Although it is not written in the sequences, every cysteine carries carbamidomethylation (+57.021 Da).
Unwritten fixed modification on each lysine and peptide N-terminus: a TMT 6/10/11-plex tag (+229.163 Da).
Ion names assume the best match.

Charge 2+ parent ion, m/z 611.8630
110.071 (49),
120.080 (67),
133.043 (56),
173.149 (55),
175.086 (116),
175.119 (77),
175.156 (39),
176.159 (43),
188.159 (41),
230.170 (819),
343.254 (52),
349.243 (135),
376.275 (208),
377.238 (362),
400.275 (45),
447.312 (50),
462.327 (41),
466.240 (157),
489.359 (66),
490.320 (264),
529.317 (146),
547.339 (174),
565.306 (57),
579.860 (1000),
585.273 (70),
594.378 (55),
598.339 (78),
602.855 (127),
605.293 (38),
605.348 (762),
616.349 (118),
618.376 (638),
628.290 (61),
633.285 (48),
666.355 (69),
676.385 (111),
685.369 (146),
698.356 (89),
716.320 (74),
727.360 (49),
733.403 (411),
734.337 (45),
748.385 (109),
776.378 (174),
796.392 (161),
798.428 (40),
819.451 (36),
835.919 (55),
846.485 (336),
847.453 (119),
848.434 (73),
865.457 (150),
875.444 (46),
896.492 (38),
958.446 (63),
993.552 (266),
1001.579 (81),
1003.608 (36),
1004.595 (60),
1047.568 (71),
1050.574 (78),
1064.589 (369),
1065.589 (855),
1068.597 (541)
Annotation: 376.275: y1; 547.339: y3; 618.376: y4; 846.485: y6; 377.238: b1; 490.320: b2; 605.348: b3; 676.385: b4; 733.403: b5; 847.453: b6; 349.243: a1; 462.327: a2; 819.451: a6; 602.855: precursor-H2O(2+); 120.080: Imm-F; 230.170: intact tag
Match: FLDAGNK, high
Modifications: only the fixed ones; Elemental formula: C50[13C]8H93N11[15N]2O15; Protein: Protein disulfide-isomerase (PDIA3, A0ABI8ACP4); Position in protein: 290-296; Observed mass: 1221.711 Da; Order taken from the database: none

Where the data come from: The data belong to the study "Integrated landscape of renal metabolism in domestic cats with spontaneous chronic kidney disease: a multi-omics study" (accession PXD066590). The specimen is from Felis catus. Experimental condition: material: kidney cortex. Digested with trypsin. Instrument of acquisition: Orbitrap Fusion Lumos.